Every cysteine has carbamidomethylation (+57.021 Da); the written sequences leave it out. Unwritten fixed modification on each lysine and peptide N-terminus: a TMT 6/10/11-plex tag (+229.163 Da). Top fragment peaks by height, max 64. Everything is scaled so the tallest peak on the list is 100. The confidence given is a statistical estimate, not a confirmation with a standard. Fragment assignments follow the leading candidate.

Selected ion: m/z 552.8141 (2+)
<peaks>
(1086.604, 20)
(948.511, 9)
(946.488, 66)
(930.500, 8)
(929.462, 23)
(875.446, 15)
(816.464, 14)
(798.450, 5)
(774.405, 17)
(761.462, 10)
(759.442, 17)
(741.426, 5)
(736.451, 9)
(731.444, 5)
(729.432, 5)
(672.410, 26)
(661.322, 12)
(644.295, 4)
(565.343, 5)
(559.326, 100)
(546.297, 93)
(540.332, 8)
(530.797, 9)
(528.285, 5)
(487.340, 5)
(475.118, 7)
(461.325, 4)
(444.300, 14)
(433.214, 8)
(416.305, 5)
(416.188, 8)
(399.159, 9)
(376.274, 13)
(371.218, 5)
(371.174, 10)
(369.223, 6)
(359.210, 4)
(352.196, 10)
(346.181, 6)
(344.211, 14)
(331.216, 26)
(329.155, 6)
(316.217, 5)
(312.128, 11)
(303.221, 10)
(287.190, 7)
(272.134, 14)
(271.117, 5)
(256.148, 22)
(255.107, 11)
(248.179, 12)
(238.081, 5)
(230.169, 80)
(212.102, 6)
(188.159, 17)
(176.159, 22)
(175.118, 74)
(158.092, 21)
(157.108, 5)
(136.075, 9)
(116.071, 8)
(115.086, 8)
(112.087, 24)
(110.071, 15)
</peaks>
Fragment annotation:
mz,ion
175.118,y1 +R
346.181,y3 +GN
433.214,y4 +S
546.297,y5 +L
661.322,y6 +D
774.405,y7 +L
331.216,b1 +T
444.300,b2 +L
559.326,b3 +D
672.410,b4 +L
759.442,b5 +S
816.464,b6 +G
930.500,b7 +N
157.108,y1-H2O
158.092,y1-NH3
272.134,y2-NH3
329.155,y3-NH3
416.188,y4-NH3
528.285,y5-H2O
644.295,y6-NH3
741.426,b5-H2O
798.450,b6-H2O
303.221,a1
416.305,a2
731.444,a5
112.087,imm R-NH3
230.169,whole tag
Hits:
#1 TLDLSGNR	confident, 99%
Formula: C43[13C]4H82N13[15N]O16
Calculated mass: 1103.6138 Da
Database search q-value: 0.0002
Protein: Ig-like domain-containing protein (NEMVEDRAFT_v1g247910, A7SXA1)
Residues: 99-106
Precursor neutral mass: 1103.614 Da
Order not fixed by the main ion series: none

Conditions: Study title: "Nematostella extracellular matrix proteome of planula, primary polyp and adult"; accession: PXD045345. Species: Nematostella vectensis. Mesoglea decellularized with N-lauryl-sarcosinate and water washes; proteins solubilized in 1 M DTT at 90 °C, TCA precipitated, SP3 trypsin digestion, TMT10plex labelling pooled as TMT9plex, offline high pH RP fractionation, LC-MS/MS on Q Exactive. Protein digestion was performed with trypsin. MS instrument: Q Exactive.